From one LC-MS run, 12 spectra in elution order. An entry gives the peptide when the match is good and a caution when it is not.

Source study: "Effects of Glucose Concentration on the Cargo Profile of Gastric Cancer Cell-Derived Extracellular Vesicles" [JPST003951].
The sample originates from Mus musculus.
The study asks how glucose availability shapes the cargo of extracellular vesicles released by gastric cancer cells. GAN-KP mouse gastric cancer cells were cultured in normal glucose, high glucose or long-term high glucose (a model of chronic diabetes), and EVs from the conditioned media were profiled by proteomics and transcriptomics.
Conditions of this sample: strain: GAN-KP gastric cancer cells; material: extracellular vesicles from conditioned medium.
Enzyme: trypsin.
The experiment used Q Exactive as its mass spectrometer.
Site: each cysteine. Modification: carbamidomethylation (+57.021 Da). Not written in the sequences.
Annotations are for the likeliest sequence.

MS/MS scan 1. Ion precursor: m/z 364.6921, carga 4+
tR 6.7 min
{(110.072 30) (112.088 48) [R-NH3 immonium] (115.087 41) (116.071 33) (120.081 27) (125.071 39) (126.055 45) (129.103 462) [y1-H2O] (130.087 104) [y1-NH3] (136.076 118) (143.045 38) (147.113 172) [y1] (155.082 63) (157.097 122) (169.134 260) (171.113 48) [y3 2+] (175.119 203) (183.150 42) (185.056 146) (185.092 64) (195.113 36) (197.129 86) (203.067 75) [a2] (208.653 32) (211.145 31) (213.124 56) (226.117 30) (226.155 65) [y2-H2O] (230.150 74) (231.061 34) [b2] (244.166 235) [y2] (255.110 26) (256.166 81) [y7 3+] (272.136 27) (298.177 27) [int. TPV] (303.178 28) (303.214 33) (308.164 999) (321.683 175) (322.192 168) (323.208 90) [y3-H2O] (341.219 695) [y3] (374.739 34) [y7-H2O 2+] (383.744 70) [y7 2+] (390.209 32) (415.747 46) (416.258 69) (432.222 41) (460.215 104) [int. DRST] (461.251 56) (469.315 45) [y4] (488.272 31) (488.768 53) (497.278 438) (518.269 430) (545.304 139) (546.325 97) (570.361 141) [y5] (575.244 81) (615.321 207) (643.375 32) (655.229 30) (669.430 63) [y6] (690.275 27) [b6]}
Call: DDDRSTPVTKPPK
Probability correct: 0.99
Also possible: none found

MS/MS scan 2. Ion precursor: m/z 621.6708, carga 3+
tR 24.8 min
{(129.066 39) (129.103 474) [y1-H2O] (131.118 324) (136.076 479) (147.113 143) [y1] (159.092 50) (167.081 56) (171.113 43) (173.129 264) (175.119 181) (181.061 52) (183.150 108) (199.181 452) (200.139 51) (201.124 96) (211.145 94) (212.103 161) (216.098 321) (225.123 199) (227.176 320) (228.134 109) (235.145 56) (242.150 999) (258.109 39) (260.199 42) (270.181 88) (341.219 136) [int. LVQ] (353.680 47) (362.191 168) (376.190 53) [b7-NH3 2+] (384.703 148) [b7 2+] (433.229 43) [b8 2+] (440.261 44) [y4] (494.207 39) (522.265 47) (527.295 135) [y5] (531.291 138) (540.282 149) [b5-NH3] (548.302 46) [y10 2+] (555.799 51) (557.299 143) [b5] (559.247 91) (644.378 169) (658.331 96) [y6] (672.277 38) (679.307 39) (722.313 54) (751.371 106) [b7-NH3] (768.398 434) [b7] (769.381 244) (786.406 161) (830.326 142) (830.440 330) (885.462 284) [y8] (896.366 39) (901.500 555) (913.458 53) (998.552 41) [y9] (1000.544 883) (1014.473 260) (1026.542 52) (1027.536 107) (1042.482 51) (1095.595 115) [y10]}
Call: KINSNPNPLVQMSVGHK
Probability correct: 0.99
Also possible: none found

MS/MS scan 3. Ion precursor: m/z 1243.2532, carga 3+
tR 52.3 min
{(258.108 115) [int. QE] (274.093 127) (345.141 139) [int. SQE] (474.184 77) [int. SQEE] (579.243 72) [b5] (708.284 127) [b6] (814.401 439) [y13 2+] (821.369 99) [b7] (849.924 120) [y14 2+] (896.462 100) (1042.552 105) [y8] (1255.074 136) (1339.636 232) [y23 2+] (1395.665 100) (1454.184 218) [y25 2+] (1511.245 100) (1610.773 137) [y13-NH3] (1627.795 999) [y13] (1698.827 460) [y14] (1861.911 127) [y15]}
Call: AYSQEEITQGLEMGDTLYAPYSTHFQLQNHQK
Probability correct: 0.90
Also possible: none found

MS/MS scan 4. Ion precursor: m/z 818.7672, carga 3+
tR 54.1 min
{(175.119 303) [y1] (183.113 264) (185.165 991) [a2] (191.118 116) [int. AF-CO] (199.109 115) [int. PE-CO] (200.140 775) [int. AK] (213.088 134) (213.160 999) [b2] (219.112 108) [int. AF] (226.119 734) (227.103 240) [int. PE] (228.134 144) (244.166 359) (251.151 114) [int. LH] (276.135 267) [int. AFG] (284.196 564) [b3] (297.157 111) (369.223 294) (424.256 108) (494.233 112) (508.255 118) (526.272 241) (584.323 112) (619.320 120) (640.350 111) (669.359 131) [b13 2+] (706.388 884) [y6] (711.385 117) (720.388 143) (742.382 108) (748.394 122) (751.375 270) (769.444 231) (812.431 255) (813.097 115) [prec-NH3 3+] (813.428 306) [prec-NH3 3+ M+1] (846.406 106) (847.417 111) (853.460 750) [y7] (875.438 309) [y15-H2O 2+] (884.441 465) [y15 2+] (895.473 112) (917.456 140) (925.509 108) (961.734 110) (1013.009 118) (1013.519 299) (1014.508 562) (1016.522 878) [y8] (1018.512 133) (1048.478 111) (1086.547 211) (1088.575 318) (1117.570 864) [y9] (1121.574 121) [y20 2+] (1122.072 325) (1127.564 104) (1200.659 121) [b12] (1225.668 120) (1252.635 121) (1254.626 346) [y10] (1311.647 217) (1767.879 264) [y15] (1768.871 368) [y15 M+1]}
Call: VLAFGAKPESSLHTYFPSFLSR
Probability correct: 0.90
Also possible: none found

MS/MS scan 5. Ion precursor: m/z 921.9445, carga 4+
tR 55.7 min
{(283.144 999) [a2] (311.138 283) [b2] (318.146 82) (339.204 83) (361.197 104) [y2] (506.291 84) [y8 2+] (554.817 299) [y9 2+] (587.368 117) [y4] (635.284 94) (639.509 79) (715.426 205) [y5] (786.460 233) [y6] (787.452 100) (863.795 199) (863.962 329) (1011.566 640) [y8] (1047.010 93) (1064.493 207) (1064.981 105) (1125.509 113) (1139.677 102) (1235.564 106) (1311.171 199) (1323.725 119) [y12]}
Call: FYEDQYGVSLFNSM(ox)RHEIEGTGPPQAQLLWR
Probability correct: 0.90
Also possible: none found

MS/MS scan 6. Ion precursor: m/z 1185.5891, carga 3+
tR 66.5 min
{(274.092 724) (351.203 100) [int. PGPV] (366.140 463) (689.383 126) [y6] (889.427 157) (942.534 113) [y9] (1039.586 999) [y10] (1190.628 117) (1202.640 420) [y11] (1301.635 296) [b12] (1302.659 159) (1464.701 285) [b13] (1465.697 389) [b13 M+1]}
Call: GFFNALHSELGQYPGITFCNVYPGPVQSDIVK
Probability correct: 0.60
Also possible: none of these, probability 0.40

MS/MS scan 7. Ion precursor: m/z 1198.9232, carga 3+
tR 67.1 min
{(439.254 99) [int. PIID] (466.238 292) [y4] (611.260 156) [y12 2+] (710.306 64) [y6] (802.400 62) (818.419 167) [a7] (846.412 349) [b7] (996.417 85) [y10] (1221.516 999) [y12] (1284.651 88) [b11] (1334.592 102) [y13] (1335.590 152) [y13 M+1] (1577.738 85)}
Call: DRTICTVPIIDVISGNTYEIIPQGGGDEDGYAR
Probability correct: 0.60
Also possible: none of these, probability 0.40

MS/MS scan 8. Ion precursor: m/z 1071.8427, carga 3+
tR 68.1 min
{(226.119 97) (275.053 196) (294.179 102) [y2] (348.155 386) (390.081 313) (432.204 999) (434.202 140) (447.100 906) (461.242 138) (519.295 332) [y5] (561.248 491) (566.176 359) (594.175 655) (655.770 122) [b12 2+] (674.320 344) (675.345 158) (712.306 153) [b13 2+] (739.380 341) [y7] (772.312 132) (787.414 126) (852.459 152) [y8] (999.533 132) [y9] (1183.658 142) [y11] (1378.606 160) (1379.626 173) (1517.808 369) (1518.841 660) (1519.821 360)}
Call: KYCGSGFHGSDNLFSNMQALFIGYGPAFK
Probability correct: 0.90
Also possible: none found

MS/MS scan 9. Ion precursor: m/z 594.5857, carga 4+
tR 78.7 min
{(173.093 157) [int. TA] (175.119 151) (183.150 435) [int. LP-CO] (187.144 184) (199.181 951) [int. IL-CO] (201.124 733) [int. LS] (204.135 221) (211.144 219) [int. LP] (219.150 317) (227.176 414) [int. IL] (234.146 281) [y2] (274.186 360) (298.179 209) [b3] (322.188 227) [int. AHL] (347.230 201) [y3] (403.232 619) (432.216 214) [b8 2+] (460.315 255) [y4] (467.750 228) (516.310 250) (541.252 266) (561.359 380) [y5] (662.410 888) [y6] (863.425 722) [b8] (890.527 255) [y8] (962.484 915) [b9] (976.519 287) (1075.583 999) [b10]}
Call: VPTAHLEDVLPLAEDITTILSK
Probability correct: 0.90
Also possible: none found

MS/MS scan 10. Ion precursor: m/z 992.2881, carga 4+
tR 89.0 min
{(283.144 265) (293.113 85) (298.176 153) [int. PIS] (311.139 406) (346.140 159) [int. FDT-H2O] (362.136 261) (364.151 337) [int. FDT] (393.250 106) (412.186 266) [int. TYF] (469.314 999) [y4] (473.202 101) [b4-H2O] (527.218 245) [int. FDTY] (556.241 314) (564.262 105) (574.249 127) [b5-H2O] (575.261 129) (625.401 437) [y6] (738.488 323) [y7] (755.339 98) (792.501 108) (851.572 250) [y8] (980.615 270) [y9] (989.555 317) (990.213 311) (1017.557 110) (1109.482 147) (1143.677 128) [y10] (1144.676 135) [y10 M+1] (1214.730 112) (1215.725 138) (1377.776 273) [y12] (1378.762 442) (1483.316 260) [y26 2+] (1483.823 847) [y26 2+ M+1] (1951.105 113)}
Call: EVFDTYFVPISISYDKILEESLYAYEILGVPKPK
Probability correct: 0.90
Also possible: none found

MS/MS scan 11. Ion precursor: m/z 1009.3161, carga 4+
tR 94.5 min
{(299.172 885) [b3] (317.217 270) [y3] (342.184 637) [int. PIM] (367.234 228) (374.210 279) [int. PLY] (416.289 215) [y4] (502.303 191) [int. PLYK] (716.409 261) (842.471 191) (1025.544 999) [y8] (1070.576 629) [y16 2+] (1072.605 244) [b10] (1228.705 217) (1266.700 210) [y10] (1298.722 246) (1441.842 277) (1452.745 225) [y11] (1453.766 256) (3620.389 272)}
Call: ANLLEIAPHLSAPLPIMLPLYKWWQLPYYWVGIK
Probability correct: 0.60
Also possible: none of these, probability 0.40

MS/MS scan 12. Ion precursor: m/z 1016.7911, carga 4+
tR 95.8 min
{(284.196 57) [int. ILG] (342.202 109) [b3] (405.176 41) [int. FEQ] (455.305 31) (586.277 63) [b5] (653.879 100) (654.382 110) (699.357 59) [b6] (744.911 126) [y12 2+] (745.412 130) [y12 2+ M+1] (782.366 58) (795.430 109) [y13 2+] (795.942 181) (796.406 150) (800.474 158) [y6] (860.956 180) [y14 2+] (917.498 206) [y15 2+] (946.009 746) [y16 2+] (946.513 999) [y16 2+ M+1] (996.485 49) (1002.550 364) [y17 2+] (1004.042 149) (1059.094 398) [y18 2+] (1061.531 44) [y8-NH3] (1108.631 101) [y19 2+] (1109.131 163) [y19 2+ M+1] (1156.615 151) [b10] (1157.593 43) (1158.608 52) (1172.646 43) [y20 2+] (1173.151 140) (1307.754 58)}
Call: DLIEDLKSELSSNFEQVILGLMTPTVLYDVQELRR
Probability correct: 0.90
Also possible: none found